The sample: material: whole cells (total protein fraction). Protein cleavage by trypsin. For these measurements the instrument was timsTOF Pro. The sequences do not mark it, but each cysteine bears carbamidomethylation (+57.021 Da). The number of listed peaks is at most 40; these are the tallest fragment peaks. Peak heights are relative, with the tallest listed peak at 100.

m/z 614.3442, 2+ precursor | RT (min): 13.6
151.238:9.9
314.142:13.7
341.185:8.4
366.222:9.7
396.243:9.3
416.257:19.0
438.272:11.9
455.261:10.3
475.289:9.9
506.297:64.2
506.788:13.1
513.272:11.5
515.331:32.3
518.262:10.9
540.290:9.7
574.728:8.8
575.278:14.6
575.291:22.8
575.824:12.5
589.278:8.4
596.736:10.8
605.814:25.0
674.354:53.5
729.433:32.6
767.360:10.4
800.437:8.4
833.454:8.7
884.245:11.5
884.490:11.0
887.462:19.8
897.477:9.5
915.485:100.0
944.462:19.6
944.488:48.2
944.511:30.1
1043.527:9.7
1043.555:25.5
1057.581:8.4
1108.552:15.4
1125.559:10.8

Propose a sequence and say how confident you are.
AVLGGGVVGSNAAR
Reliability: very strong
Could also be: none

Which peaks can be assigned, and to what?
b6 455.261, y5 518.262, y6 575.291, y7 674.354, y10 887.462, y11 944.488, y12 1057.581

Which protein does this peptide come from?
Alanine dehydrogenase (ald, A0A290MZD8), residues 172 to 185 (not unique: other genes encoding it, 1).

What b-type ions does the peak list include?
b6.

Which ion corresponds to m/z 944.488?
At m/z 944.488 the ion is y11, which denotes the last 11 residues (GGGVVGSNAAR), charge 1+.